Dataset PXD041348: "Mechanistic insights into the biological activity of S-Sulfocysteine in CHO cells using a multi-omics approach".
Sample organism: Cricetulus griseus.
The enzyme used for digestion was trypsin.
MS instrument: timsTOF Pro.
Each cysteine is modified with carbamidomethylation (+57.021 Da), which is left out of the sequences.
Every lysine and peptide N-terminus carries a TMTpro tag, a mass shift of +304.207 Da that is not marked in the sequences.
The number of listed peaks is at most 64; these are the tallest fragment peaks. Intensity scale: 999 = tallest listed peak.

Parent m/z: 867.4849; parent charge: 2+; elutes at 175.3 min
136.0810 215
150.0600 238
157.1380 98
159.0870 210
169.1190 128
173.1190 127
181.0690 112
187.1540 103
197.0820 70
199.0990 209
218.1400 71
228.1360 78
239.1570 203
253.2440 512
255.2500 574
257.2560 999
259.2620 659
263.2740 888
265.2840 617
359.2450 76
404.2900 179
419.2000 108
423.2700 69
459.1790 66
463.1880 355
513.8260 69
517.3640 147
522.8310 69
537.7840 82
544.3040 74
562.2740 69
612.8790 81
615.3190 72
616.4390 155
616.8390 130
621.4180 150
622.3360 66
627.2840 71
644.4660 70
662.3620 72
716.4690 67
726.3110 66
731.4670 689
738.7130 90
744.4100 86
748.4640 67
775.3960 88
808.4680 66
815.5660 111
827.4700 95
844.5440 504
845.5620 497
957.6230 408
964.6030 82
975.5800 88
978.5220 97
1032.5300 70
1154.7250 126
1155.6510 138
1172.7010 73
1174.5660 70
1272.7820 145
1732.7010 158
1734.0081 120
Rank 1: VLVDILSQVPESM
Assignment confidence: 99%
PTMs: only the fixed ones; Share of listed intensity explained: 23%; Bond coverage: 9 of 12; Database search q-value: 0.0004; Taxon: Cricetulus griseus; Measured neutral mass: 1732.955 Da; Specificity: one end was not made by the enzyme; Order taken from the database: S7-Q8, P10-S12
Peaks accounted for:
mz,ion
150.0600,y1+
404.2900,b1+
463.1880,y4+
517.3640,b2+
616.4390,b3+
731.4670,b4+
844.5440,b5+
957.6230,b6+
1154.7250,b8-H2O+
1172.7010,b8+